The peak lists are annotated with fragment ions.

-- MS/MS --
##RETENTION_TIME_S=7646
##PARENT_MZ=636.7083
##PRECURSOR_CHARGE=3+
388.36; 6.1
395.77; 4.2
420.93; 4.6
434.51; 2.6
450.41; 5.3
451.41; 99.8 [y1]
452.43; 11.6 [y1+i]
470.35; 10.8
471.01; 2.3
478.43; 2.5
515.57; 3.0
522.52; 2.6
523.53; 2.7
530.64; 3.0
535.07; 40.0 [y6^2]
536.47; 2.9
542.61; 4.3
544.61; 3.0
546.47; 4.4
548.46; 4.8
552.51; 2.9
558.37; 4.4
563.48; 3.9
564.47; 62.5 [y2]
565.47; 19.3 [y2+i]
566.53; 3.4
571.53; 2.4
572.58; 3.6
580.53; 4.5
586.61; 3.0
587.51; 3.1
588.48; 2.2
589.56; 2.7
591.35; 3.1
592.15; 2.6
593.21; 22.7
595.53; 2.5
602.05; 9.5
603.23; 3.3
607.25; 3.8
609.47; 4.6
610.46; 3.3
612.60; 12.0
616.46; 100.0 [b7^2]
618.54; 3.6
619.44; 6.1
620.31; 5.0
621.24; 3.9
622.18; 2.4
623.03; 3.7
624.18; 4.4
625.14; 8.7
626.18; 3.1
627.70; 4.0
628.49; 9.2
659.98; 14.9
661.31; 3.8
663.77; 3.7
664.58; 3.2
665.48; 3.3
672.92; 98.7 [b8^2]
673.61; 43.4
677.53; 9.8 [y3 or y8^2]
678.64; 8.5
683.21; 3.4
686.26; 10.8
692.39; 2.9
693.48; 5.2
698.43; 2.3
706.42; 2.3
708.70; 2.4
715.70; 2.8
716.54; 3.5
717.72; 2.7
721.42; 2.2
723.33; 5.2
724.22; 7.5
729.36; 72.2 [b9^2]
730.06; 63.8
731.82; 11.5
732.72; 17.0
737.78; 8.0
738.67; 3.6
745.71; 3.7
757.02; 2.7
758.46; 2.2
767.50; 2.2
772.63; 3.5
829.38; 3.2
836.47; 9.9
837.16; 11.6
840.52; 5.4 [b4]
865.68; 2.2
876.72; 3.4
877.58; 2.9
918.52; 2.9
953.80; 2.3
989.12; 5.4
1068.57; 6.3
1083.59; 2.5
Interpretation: (tmtpro)-LHREDFEIIK(tmtpro) [0.65]; (tmtpro)-LHREDFEILK(tmtpro) [0.20]
The sequence fits with Ile and with Leu.
Precursor neutral mass: 1907.103 Da

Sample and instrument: The biological material was derived from Homo sapiens. Sample details: strain: HEK293T; material: cultured cells; extract: AHA-labelled newly synthesized proteins, streptavidin enrichment. The digesting enzyme was trypsin. The mass spectrometer used was Orbitrap Fusion Lumos, with CID as the fragmentation method. Fragment tolerance: 0.5 m/z.